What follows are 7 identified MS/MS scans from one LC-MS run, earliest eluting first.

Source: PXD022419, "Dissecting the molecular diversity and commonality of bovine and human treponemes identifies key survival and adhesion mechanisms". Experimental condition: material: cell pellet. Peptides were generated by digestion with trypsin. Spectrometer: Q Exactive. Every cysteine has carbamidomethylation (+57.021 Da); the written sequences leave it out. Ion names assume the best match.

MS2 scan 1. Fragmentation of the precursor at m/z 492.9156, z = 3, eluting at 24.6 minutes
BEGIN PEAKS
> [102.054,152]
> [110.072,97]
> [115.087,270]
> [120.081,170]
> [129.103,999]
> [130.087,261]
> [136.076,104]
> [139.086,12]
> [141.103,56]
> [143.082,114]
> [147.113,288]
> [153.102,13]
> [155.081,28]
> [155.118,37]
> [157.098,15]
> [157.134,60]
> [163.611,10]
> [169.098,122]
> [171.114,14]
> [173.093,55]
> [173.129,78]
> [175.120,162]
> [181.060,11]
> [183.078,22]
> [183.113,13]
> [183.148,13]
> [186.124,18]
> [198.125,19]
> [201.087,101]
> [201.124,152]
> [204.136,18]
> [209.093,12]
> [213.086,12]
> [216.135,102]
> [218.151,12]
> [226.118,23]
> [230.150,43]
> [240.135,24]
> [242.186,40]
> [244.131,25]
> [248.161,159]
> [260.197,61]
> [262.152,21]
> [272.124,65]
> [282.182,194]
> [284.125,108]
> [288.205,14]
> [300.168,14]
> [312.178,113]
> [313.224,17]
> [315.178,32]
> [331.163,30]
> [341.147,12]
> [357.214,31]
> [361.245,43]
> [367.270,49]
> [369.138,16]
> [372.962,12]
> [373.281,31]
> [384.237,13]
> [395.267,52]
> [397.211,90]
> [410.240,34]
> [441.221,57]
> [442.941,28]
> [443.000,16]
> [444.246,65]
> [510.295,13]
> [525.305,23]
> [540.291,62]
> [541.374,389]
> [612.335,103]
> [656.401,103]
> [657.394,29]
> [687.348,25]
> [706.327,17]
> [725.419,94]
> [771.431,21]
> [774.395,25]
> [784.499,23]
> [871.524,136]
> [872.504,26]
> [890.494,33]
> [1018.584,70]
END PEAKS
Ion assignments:
175.120  y1 +R
312.178  y2 +H
441.221  y3 +E
540.291  y4 +V
687.348  y5 +F
774.395  y6 +S
313.224  b3 +KAI
183.113  b2-NH3
410.240  b4-NH3
102.054  immonium E
110.072  immonium H
120.081  immonium F
Assignment: KAINM(ox)ESFVEHR (90%)
Order taken from the database: K1-I3, N4-E6
Another precursor seems to contribute: ISKDPALIK/2 at m/z 492.81, with y1 147.113, b2 201.124, y2 260.197, y3 373.281, b4 444.246, y5 541.374, b6 612.335, y6 656.401, b7 725.419, y7 784.499, y8 871.524

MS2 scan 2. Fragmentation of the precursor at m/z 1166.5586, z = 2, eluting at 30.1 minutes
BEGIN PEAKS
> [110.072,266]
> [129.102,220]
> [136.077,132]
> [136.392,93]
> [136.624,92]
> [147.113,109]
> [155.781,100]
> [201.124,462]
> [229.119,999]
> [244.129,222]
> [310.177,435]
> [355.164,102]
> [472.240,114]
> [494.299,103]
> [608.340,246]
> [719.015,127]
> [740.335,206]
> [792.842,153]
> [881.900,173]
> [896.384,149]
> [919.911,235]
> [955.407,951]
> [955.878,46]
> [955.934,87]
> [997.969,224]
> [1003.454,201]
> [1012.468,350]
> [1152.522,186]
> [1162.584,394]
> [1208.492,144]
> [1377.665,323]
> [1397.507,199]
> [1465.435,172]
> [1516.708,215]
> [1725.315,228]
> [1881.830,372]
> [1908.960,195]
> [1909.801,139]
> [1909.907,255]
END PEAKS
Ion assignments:
147.113  y1 +K
310.177  y2 +Y
494.299  y4 +AI
608.340  y5 +N
1162.584  y10
1377.665  y13 +GSA
229.119  b2 +VE
472.240  b5 +VSG
919.911  b18²⁺
129.102  y1-H2O
1152.522  b12-H2O
1003.454  b20-NH3²⁺
201.124  a2
244.129  int. VSG
110.072  immonium H
136.077  immonium Y
Assignment: VEVSGVSCHGSAPERGDNAIYK (90%)
Source protein: Putative peptidase (ygeY, A0A0B7GUD4)
Order taken from the database: V1-E2, V3-G5, V6-H9, G10-A12, P13-D17, A19-I20

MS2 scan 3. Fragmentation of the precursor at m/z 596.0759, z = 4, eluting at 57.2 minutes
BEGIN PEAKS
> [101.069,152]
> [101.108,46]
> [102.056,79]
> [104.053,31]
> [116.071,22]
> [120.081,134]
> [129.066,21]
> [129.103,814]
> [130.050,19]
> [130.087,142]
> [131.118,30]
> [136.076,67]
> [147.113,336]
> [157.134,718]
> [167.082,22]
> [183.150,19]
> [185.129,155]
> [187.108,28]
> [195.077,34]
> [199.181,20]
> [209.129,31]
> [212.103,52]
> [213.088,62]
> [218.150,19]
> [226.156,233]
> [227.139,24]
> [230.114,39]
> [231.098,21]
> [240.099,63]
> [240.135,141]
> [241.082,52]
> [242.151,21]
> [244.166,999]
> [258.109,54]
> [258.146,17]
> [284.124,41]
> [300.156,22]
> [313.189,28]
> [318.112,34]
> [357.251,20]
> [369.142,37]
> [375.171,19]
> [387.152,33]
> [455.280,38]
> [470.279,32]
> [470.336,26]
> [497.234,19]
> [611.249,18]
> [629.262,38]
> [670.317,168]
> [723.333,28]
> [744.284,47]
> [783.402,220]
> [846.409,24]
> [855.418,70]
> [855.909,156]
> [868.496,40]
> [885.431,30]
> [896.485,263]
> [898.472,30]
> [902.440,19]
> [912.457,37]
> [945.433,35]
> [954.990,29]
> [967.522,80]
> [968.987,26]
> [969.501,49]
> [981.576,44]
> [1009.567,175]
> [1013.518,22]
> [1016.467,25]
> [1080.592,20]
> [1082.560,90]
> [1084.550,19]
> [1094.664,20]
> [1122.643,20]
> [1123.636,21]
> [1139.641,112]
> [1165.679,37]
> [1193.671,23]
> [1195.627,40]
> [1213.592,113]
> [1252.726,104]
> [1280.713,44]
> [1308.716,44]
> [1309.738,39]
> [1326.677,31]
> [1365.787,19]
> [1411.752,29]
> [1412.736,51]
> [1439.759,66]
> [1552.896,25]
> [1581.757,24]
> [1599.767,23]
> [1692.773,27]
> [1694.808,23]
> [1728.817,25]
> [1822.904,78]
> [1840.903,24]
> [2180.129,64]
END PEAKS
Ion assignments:
147.113  y1 +K
244.166  y2 +P
357.251  y3 +L
470.336  y4 +L
455.280  y8²⁺
1139.641  y10 +TE
1252.726  y11 +I
185.129  b2 +AL
313.189  b3 +Q
945.433  b8
1016.467  b9 +A
129.103  y1-H2O
130.087  y1-NH3
226.156  y2-H2O
227.139  y2-NH3
2180.129  y19-NH3
1326.677  b12-NH3
157.134  a2
284.124  int. PAD
300.156  int. DAL
318.112  int. MDA
369.142  int. QEE-H2O
375.171  int. KMD
387.152  int. QEE
101.108  immonium K
102.056  immonium E
104.053  immonium M
Assignment: ALQEEKMDALITERPADLLPK (99%)
Source protein: Oxaloacetate decarboxylase alpha chain (oadA, A0A0B7GW12)
Order taken from the database: A1-L2, E4-D8, T12-E13, R14-D17

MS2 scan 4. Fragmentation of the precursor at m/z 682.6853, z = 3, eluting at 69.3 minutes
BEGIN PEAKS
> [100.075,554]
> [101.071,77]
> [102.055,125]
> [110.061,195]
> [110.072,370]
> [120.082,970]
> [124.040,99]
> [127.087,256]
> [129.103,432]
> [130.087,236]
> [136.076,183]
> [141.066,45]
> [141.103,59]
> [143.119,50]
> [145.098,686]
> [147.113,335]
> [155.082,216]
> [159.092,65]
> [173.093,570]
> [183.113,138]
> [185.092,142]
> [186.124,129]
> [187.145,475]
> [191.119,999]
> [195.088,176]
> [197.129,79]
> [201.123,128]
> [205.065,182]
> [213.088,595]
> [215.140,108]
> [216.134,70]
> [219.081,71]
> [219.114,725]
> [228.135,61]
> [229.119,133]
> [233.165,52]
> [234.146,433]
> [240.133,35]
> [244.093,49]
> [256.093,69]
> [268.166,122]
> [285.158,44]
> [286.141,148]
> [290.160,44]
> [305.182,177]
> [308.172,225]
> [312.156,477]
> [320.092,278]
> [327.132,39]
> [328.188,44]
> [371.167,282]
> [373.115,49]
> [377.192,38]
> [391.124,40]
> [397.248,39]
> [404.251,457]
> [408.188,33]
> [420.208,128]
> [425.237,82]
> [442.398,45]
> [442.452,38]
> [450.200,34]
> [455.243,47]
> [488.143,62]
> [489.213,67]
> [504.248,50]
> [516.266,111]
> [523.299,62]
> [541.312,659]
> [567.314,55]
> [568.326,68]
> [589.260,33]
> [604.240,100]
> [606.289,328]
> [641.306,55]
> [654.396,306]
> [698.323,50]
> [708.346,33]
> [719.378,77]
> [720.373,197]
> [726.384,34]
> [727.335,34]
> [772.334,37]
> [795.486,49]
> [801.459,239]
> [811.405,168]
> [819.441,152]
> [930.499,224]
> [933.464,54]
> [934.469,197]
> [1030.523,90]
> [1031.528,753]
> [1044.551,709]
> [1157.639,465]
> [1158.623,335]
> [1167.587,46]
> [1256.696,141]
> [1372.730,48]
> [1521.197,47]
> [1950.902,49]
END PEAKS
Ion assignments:
147.113  y1 +K
234.146  y2 +S
404.251  y4 +GI
541.312  y5 +H
654.396  y6 +L
801.459  y7 +F
930.499  y8 +E
1044.551  y9 +N
1157.639  y10 +L
1256.696  y11 +V
173.093  b2 +AT
129.103  y1-H2O
130.087  y1-NH3
216.134  y2-H2O
523.299  y5-H2O
155.082  b2-H2O
268.166  b3-H2O
772.334  b8-H2O
145.098  a2
285.158  int. ANV
286.141  int. LDG
308.172  int. LHG
320.092  int. DGM(ox)
455.243  int. FLHG
504.248  int. LNEF
102.055  immonium E
110.072  immonium H
120.082  immonium F
Assignment: ATLDGM(ox)ANVLNEFLHGISK (99%)
Source protein: Cytoplasmic filament protein A (cfpA, Q9RR47)
Order taken from the database: A1-T2, L3-N8, G16-I17
Another precursor seems to contribute: AFIPDVLWDSAK/2 at m/z 681.36, with b2 219.114, y3 305.182, y4 420.208, y5 606.289, y6 719.378, y9 1030.523

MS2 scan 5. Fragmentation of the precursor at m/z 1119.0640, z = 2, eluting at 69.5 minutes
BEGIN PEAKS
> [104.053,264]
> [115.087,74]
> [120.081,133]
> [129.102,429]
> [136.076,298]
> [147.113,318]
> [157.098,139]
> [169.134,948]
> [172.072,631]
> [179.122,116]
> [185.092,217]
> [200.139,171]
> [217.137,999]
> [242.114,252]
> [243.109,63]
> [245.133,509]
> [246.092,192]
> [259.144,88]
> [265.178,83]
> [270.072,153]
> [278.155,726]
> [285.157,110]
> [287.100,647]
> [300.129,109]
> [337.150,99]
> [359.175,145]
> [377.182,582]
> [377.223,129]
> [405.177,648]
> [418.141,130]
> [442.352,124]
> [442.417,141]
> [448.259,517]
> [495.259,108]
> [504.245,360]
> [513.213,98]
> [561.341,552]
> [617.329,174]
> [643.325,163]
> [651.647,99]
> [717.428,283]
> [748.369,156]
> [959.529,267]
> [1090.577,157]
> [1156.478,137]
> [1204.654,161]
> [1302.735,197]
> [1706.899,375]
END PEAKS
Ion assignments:
147.113  y1 +K
278.155  y2 +M
377.223  y3 +V
448.259  y4 +A
561.341  y5 +I
717.428  y7 +GV
959.529  y9 +NQ
1090.577  y10 +M
1302.735  y12 +VL
1706.899  y16
245.133  b2 +LM
359.175  b3 +N
129.102  y1-H2O
513.213  b5-H2O
217.137  a2
157.098  int. GV
172.072  int. NG
185.092  int. PS
242.114  int. PSG
243.109  int. NQ
246.092  int. MN
285.157  int. QGV
287.100  int. NGD
300.129  int. NQG
405.177  int. PSGY
418.141  int. MNGD
504.245  int. PSGYV
617.329  int. PSGYVL
104.053  immonium M
136.076  immonium Y
Assignment: LMNGDPSGYVLMNQGVIAVMK (99%)
Source protein: Probable sugar-binding periplasmic protein (FUT82_15225, A0A0B7GUY2)
Order taken from the database: L1-M2, G4-D5, P6-Y9, V10-L11, N13-Q14, G15-V16

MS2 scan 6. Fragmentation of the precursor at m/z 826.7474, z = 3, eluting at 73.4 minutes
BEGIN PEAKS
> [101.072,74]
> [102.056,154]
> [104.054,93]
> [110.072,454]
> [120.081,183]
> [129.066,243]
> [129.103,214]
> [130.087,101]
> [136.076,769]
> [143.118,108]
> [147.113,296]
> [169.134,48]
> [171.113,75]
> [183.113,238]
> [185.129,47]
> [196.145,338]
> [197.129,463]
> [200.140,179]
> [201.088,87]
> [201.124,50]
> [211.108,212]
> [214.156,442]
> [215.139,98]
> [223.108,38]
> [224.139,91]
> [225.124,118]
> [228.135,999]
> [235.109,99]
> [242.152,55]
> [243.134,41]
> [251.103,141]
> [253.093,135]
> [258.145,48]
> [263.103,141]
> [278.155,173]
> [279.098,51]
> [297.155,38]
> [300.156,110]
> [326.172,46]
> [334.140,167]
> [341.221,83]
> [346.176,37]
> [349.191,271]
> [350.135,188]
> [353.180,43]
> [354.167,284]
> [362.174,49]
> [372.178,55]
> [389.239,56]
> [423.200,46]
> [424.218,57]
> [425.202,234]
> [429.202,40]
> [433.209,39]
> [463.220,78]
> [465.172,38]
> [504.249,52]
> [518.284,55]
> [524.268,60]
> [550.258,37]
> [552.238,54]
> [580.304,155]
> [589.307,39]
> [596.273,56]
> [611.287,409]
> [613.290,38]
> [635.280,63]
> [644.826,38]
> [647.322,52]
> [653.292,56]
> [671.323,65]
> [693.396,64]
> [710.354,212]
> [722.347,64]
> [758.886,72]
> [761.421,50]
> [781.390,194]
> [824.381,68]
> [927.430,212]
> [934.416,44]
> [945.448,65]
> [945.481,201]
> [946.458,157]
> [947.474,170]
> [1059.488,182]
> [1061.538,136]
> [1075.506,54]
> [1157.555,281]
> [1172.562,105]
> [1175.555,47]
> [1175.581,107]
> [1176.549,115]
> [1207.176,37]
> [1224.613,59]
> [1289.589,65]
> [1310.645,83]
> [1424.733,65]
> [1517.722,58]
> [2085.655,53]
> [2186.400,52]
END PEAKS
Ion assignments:
147.113  y1 +K
278.155  y2 +M
349.191  y3 +A
611.287  y5 +FD
710.354  y6 +V
781.390  y7 +A
1059.488  y9 +DY
1172.562  y10 +L
1175.581  y21²⁺
242.152  b2 +QI
129.103  y1-H2O
130.087  y1-NH3
927.430  y8-NH3
224.139  b2-H2O
225.124  b2-NH3
353.180  b3-H2O
354.167  b3-NH3
424.218  b4-H2O
425.202  b4-NH3
524.268  b5-NH3
580.304  b6-H2O
693.396  b7-H2O
945.481  b9-H2O
946.458  b9-NH3
1075.506  b10-NH3
1176.549  b11-NH3
644.826  b12-H2O²⁺
1517.722  b14-NH3
758.886  b14-H2O²⁺
1157.555  b21-H2O²⁺
101.072  a1
214.156  a2
143.118  int. AV-CO
171.113  int. AV
197.129  int. TL-H2O
201.088  int. EA
215.139  int. TL
235.109  int. YA
243.134  int. IE
251.103  int. DY-CO
253.093  int. HD
263.103  int. FD
279.098  int. DY
300.156  int. EAV
334.140  int. FDA
350.135  int. DYA
362.174  int. VFD
423.200  int. GIHD
433.209  int. AVFD
463.220  int. LDYA
102.056  immonium E
104.054  immonium M
110.072  immonium H
120.081  immonium F
136.076  immonium Y
Assignment: QIEAVGIHDETLLDYAVFDAMK (90%)
Source protein: Nucleotidyl transferase domain-containing protein (FUT82_15020, A0A0B7GYW3)
Order taken from the database: E3-L12, D14-Y15, F18-D19
Another precursor seems to contribute: LNLSYIDALEELEK/2 at m/z 825.44, with b2 228.135, b3 341.221, y3 389.239, y4 518.284, y5 647.322

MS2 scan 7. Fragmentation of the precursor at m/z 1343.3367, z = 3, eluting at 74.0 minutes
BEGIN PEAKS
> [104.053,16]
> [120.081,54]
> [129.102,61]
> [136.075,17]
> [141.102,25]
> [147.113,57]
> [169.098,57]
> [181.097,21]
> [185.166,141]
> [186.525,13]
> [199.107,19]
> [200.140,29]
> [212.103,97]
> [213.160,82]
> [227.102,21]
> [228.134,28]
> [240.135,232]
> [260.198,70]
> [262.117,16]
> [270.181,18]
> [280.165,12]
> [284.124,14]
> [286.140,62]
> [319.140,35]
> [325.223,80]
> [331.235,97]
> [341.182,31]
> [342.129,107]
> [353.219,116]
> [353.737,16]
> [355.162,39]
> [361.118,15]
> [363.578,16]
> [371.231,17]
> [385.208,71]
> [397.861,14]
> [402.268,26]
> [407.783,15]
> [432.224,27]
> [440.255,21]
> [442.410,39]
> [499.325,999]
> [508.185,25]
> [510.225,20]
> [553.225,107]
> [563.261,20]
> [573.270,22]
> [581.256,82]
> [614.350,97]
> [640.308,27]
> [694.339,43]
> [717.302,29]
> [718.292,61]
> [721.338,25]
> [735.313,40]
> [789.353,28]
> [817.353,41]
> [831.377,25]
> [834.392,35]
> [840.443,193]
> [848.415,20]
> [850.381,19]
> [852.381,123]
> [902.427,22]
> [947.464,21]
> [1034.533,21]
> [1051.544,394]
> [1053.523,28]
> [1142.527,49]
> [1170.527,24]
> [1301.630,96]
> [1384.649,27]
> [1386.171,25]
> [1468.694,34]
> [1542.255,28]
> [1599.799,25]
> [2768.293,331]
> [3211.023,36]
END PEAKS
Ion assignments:
147.113  y1 +K
260.198  y2 +L
331.235  y3 +A
402.268  y4 +A
499.325  y5 +P
614.350  y6 +D
840.443  y8 +PE
1051.544  y10 +PN
1301.630  y12 +SY
2768.293  y25
1384.649  y25²⁺
213.160  b2 +VL
270.181  b3 +G
385.208  b4 +D
573.270  b6 +MG
834.392  b8 +FN
947.464  b9 +I
129.102  y1-H2O
1034.533  y10-NH3
817.353  b8-NH3
185.166  a2
141.102  int. PA-CO
169.098  int. PA
181.097  int. PT-H2O
199.107  int. PT
200.140  int. NI-CO
212.103  int. PN
227.102  int. PE
228.134  int. NI
240.135  int. PAA
262.117  int. FN
284.124  int. DPA
286.140  int. LGD
319.140  int. GFN
342.129  int. EPD
353.219  int. PAAL
355.162  int. PEQ
361.118  int. GDMG
432.224  int. GFNI
553.225  int. PNPED
581.256  int. PEDPAA
640.308  int. PEQRE
104.053  immonium M
120.081  immonium F
136.075  immonium Y
Assignment: VLGDMGFNILTVPEQREPDGNFPTVSYPNPEDPAALK (90%)
Source protein: Phospho-sugar mutase (pgcA, A0A0B7H150)
Order taken from the database: V1-L2, M5-G6, F7-N8, L10-V12, P13-V25, S26-Y27, P28-N29, P30-E31